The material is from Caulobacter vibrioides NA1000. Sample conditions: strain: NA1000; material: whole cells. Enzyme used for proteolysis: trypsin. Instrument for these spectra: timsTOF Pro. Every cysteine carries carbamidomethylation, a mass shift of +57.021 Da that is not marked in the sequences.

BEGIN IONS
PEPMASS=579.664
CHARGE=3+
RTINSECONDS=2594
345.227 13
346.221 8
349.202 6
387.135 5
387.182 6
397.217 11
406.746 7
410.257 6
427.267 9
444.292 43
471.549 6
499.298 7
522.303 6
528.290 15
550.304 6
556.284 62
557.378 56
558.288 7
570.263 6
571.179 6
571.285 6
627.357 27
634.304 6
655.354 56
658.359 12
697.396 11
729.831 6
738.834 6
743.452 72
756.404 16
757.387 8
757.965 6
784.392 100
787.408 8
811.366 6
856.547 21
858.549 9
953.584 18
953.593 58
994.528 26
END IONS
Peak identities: 345.23 -> y3 +GLR, 444.29 -> y4 +V, 557.38 -> y5 +L, 743.45 -> y6 +W, 856.55 -> y7 +L, 953.59 -> y8 +P, 556.28 -> b6, 655.35 -> b7 +V, 784.39 -> b8 +E, 994.53 -> b10 +PL, 427.27 -> y4-NH3, 528.29 -> a6, 627.36 -> a7, 756.40 -> a8
Likeliest peptide: RAEAGAVEPLWLVGLR
Match confidence: 99%
Modifications: none | Formula: C79H129N23O21 | Cleavages seen: 8 of 15 | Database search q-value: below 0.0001 | Observed mass: 1735.970 Da